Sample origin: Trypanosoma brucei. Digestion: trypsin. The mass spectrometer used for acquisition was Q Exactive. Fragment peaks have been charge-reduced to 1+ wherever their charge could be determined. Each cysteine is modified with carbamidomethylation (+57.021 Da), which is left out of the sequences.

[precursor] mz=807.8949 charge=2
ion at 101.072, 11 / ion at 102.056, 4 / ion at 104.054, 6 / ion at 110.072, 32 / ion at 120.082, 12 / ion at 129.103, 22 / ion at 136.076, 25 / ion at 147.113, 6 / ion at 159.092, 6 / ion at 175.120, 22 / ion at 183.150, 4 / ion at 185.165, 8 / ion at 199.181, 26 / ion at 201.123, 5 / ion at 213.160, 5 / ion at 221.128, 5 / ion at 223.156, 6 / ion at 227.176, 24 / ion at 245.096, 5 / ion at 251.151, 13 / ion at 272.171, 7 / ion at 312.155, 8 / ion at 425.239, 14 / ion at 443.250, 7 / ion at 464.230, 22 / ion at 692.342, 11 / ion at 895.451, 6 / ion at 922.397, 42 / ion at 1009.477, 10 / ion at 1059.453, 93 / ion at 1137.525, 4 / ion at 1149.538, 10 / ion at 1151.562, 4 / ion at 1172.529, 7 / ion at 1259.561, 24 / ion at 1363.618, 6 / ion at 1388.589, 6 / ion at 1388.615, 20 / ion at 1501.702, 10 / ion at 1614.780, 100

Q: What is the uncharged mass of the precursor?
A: M = (m/z − 1.00728) × 2 = 1613.775 Da.

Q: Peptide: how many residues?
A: It contains 14 residues.

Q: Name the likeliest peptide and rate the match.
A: LLESIHDDIDTMGR 99%

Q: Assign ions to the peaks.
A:
102.056 immonium E
104.054 immonium M
110.072 immonium H
175.120 y1
199.181 a2
201.123 internal SI
223.156 internal IH-CO
227.176 b2
251.151 internal IH
425.239 b4-H2O
443.250 b4
464.230 y4
692.342 y6
922.397 y8
1059.453 y9
1151.562 b10
1259.561 y11
1388.615 y12
1501.702 y13
1614.780 precursor

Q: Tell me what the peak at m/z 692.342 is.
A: m/z 692.342: y6, the last 6 residues (IDTMGR), charge 1+.

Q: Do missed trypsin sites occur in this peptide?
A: No.

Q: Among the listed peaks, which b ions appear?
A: b2, b4 and b10.

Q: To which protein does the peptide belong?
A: TRAF3-interacting protein 1 C-terminal domain-containing protein (Tb10.70.7880, Q38CJ3), residues 495 to 508.